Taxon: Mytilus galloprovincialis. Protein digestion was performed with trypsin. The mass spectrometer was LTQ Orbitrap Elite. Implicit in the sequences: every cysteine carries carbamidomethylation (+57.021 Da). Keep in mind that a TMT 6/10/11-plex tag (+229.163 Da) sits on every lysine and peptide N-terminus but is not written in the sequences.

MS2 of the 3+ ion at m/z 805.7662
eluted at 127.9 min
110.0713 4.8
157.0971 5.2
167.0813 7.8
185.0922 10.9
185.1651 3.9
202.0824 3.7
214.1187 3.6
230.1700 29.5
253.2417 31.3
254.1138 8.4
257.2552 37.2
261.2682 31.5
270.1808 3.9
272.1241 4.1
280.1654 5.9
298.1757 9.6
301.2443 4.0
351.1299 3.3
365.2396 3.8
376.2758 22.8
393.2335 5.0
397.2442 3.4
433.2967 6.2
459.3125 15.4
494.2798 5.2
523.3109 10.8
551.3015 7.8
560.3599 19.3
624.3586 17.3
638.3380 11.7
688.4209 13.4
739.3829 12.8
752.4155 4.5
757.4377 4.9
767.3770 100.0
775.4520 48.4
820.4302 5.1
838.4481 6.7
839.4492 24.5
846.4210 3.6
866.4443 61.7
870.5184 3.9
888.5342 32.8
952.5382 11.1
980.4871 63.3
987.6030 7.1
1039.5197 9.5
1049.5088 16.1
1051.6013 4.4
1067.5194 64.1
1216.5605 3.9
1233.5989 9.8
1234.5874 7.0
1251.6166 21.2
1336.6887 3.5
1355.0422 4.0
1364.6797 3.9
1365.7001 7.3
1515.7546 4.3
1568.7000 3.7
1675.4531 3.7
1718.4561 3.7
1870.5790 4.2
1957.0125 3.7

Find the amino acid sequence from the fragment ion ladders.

Neutral mass 2414.277 Da (precursor m/z 805.7662, 3+).

y series | from C-terminus | start H2O + H+ (19.018):
y1 376.2758: +357.2580 = K(+229.16)
y2 523.3109: +147.0351 = M(+15.99)
y3 624.3586: +101.0477 = T
y4 752.4155: +128.0569 = Q
y5 839.4492: +87.0337 = S
y6 952.5382: +113.0890 = L/I
y7 1051.6013: +99.0631 = V
Going from the last y ion to the whole peptide (MH+): 1363.68 = a stretch of undetermined residues

b series, N-terminal end first, starting from the mass of a proton (1.007):
b1 393.2335: +392.2262 = Y with the terminal +229.16
b2 494.2798: +101.0463 = T
b3 551.3015: +57.0217 = G
b4 638.3380: +87.0365 = S
b5 767.3770: +129.0390 = E
b6 866.4443: +99.0673 = V
b7 980.4871: +114.0428 = N
b8 1067.5194: +87.0323 = S
b 1364.6797: +297.1603 = a stretch of undetermined residues

These steps get as far as YTGSEVNS[297.1603 Da]VLSQTM[+15.9949]K, leaving the gaps open. L stands for leucine or isoleucine, which have the same mass.

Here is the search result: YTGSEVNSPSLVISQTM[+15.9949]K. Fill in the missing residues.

297.1603: PSL, 297.169 by calculation
The peptide's calculated mass is 2414.277 Da.

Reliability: very strong, 99%
Peak annotations: 157.0971 int. SP-28, 167.0813 int. SP-18, 185.0922 int. SP, 202.0824 int. NS, 214.1187 int. VN, 230.1700 cleaved tag, 254.1138 int. SPS-18, 272.1241 int. SPS, 280.1654 int. PSL-18, 298.1757 int. PSL, 365.2396 a1, 376.2758 y1, 393.2335 b1, 397.2442 int. PSLV, 459.3125 y2-64, 494.2798 b2, 523.3109 y2, 551.3015 b3, 560.3599 y3-64, 624.3586 y3, 638.3380 b4, 688.4209 y4-64, 739.3829 a5, 752.4155 y4, 767.3770 b5, 775.4520 y5-64, 838.4481 a6, 839.4492 y5, 866.4443 b6, 888.5342 y6-64, 952.5382 y6, 980.4871 b7, 987.6030 y7-64, 1039.5197 a8, 1049.5088 b8-18, 1051.6013 y7, 1067.5194 b8, 1233.5989 b10-18, 1234.5874 b10-17, 1336.6887 a11, 1364.6797 b11